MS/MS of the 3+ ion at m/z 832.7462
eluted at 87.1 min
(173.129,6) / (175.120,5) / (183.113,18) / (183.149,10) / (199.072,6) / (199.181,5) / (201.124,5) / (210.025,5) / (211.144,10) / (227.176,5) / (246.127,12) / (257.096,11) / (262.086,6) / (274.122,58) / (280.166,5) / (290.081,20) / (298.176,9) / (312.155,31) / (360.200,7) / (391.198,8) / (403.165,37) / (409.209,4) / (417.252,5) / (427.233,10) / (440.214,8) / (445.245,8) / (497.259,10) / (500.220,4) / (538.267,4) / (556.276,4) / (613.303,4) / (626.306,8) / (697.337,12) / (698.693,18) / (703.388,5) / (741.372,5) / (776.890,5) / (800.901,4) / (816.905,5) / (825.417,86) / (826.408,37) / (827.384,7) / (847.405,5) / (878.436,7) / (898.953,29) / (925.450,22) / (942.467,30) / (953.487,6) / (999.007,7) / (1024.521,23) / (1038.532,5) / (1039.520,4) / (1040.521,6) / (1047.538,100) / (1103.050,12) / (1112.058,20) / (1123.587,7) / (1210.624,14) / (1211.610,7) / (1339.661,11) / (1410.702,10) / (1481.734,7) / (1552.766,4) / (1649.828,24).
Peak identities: 175.120: y1 +R, 360.200: y3 +GQ, 497.259: y4 +H, 626.306: y5 +E, 697.337: y6 +A, 925.450: y8 +VE, 1024.521: y9 +V, 1123.587: y10 +V, 1210.624: y11 +S, 1339.661: y12 +E, 1410.702: y13 +A, 1481.734: y14 +A, 741.372: y14++, 1552.766: y15 +A, 776.890: y15++, 1649.828: y16 +P, 825.417: y16++, 898.953: y17++ +F, 942.467: y18++ +S, 999.007: y19++ +L, 1047.538: y20++ +P, 698.693: y20+++, 1112.058: y21++ +E, 274.122: b2 +IC(+57.02), 403.165: b3 +E, 500.220: b4 +P, 613.303: b5 +L, 847.405: b7 +SF, 816.905: y16-NH3++, 1038.532: y20-H2O++, 1103.050: y21-H2O++, 246.127: a2, 173.129: internal LS-CO, 183.113: internal LS-H2O, 183.149: internal PL-CO, 201.124: internal LS, 211.144: internal PL, 262.086: internal C(+57.02)E-CO, 280.166: internal PLS-H2O, 290.081: internal C(+57.02)E, 298.176: internal PLS, 440.214: internal PAAAE, 445.245: internal PLSF
Likeliest peptide: IC(+57.02)EPLSFPAAAESVVVEAEHGQR
Reliability: very high
Elemental formula: C108H170N30O36S
Calculated mass: 2495.2115 Da
Precursor error: +2.1 ppm
Intensity explained: 80%
Bonds covered: 19 of 22
Protein's organism: Pristionchus pacificus

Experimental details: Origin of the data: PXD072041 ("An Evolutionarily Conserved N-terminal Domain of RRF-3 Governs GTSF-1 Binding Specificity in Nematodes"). Species in the dataset: Caenorhabditis briggsae and Pristionchus pacificus. Recorded for this sample: material: whole animals (gravid adults); genotype: wild type; treatment: IgG control (rabbit IgG); time: adult; extract: immunoprecipitation. Digested with trypsin. Acquired on Q Exactive Plus with HCD.